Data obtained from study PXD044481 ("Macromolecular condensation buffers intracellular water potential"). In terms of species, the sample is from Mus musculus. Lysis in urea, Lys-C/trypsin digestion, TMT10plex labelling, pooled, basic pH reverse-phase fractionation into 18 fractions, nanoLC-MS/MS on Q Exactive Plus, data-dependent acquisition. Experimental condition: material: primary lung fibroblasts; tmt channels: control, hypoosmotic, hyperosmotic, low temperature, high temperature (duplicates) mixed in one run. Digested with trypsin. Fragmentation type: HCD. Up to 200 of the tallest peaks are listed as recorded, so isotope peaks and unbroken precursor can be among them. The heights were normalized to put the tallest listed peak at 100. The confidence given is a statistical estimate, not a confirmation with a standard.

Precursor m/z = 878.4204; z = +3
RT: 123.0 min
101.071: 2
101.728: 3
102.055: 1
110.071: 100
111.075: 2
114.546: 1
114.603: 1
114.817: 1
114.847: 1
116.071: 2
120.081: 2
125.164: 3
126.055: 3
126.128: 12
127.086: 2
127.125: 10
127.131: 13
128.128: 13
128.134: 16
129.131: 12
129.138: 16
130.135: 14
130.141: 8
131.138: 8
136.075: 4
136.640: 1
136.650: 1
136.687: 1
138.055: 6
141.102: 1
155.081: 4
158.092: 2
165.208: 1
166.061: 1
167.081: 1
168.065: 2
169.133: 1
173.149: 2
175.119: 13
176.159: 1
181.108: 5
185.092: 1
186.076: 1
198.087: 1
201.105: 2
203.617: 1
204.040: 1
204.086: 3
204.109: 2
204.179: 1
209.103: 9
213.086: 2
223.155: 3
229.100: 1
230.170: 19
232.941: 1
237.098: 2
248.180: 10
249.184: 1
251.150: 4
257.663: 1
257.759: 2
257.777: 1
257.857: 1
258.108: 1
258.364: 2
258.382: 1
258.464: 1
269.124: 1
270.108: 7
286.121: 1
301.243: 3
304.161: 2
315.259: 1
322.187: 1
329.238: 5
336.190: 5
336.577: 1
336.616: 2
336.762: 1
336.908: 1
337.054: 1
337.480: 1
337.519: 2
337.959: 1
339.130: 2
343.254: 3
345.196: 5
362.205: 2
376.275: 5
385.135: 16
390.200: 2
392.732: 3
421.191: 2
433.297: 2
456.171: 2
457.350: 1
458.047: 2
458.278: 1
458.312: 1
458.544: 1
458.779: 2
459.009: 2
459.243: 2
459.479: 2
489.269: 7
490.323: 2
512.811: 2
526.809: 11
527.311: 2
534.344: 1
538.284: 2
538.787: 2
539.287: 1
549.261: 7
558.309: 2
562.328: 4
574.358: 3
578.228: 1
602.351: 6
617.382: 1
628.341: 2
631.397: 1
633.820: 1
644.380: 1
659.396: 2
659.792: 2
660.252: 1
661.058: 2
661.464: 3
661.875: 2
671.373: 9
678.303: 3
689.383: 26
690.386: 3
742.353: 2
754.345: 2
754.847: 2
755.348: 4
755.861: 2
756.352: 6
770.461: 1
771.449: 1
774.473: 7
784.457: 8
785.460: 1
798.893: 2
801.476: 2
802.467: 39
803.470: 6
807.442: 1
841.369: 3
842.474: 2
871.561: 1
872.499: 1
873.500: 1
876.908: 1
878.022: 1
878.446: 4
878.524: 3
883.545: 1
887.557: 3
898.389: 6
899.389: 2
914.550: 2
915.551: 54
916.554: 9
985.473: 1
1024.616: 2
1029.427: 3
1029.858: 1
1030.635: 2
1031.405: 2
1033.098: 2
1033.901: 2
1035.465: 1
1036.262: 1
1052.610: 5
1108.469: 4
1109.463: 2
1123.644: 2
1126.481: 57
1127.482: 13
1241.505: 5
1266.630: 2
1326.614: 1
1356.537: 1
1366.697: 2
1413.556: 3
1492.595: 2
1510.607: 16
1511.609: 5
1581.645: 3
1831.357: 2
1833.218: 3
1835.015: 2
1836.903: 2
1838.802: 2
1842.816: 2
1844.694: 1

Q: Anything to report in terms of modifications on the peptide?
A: Yes, the following: a TMT 6/10/11-plex tag on the N-terminus and carbamidomethylation on C2.

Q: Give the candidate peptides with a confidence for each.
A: [TMT6plex]-VC[Carbamidomethyl]ISILHAPGDDPMGYESSAER - very high

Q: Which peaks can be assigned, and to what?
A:
  102.055 imm. E
  110.071 imm. H
  111.075 imm. H iso1
  126.128 tag reporter
  127.086 int. PG-CO
  127.125 tag reporter
  127.131 tag reporter
  128.128 tag reporter
  128.134 tag reporter
  129.131 tag reporter
  129.138 tag reporter
  130.135 tag reporter
  130.141 tag reporter
  131.138 tag reporter
  136.075 imm. Y
  155.081 int. PG
  158.092 y1-NH3
  175.119 y1
  181.108 int. HA-CO
  185.092 int. DP-CO
  201.105 int. PM-CO
  209.103 int. HA
  213.086 int. DP
  223.155 int. LH-CO
  229.100 int. PM
  230.170 whole tag
  251.150 int. LH
  270.108 int. PGD
  286.121 int. PMG
  301.243 a1
  304.161 y2
  322.187 int. LHA
  329.238 b1
  385.135 int. PGDD
  421.191 y7++
  489.269 b2
  526.809 b7++
  527.311 b7++ iso1
  549.261 y5
  562.328 b8++
  574.358 a3
  578.228 int. PMGYE
  602.351 b3
  671.373 b4-H2O
  678.303 y6
  689.383 b4
  690.386 b4 iso1
  774.473 a5
  784.457 b5-H2O
  785.460 b5-H2O iso1
  802.467 b5
  803.470 b5 iso1
  841.369 y7
  887.557 a6
  898.389 y8
  899.389 y8 iso1
  915.551 b6
  916.554 b6 iso1
  1024.616 a7
  1029.427 y9
  1052.610 b7
  1108.469 y10-H2O
  1123.644 b8
  1126.481 y10
  1127.482 y10 iso1
  1241.505 y11
  1356.537 y12
  1413.556 y13
  1492.595 y14-H2O
  1510.607 y14
  1511.609 y14 iso1
  1581.645 y15

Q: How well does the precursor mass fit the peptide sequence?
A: -2.7 ppm, based on a calculated m/z of 878.4228.

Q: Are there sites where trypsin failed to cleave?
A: The peptide contains none.

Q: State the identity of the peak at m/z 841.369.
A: What appears at m/z 841.369 is y7, namely the last 7 residues (YESSAER), charge 1+.